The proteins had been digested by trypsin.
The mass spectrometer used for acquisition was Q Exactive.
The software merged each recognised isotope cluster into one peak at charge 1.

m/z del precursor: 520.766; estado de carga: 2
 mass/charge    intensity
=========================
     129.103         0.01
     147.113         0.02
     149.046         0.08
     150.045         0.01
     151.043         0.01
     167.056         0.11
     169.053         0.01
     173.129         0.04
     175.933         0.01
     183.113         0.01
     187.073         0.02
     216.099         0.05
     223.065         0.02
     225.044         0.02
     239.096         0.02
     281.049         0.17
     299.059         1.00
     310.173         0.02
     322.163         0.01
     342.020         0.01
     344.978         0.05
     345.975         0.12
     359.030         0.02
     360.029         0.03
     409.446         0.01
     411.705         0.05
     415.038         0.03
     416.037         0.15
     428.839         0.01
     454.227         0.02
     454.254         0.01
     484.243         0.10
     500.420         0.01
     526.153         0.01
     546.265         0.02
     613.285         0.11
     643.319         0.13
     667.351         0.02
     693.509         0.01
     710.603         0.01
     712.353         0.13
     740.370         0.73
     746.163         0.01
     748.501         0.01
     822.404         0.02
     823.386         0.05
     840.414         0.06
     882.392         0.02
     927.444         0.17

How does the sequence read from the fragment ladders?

The precursor has m/z 520.766 and charge 2+, which gives a neutral mass of 1039.517 Da.

We read the y series from the C-terminus, starting from water plus a proton (19.018):
y1 147.113: +128.095 = K
y? 484.243: +337.130 = an unresolved gap
y? 613.285: +129.042 = E
y? 712.353: +99.068 = V
y? 840.414: +128.061 = Q
y? 927.444: +87.030 = S
Remaining mass between the last y ion and MH+: 113.08 = L/I

That gives LSQVE{337.130}K; these steps do not settle the rest. L stands for leucine or isoleucine, which have the same mass.

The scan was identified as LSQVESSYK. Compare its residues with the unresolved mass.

The gap of 337.130 is SSY, calculated 337.127.
Peptide mass: 1039.519 Da (calculated).

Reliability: 0.99
Fragment annotation: 147.113 is y1, 484.243 is y4, 613.285 is y5, 712.353 is y6, 840.414 is y7, 927.444 is y8, 129.103 is y1-H2O, 822.404 is y7-H2O, 823.386 is y7-NH3, 411.705 is y7-H2O^2, 183.113 is b2-H2O, 173.129 is a2